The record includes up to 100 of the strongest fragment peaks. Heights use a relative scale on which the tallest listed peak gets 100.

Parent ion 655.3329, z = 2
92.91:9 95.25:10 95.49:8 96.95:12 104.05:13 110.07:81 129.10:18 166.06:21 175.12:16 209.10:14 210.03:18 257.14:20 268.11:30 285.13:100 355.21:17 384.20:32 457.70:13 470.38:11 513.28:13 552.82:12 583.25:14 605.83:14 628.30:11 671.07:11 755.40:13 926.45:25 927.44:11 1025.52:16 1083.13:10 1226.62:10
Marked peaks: y3 (355.21); y5 (513.28); y6 (628.30); b2 (285.13); b3 (384.20); y1-H2O (129.10); a2 (257.14); AH internal (209.10); H immonium (110.07)
Best hit: FHVAQVDSAHAK, probability 90%
Modifications: none | Chemical formula: C58H88N18O17 | Calculated mass: 1308.6575 Da | Explained intensity: 51% | Cleavages seen: 5 of 11 | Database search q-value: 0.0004 | Source protein: FlgO domain-containing protein (NITMOv2_1088, A0A0K2G9I6)

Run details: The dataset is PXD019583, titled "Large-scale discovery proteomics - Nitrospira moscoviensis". The analysed material came from Nitrospira moscoviensis. Sample conditions: run type: fraction series; strain: M-1; genome: NZ_CP011801.1; material: cells; medium: NOB mineral salts medium with nitrite; setting: membrane bioreactor, steady state; extract: soluble protein fraction, high pH reversed-phase fractionated; fraction: high pH fraction 3. Proteins were digested with trypsin. Spectra from Q Exactive.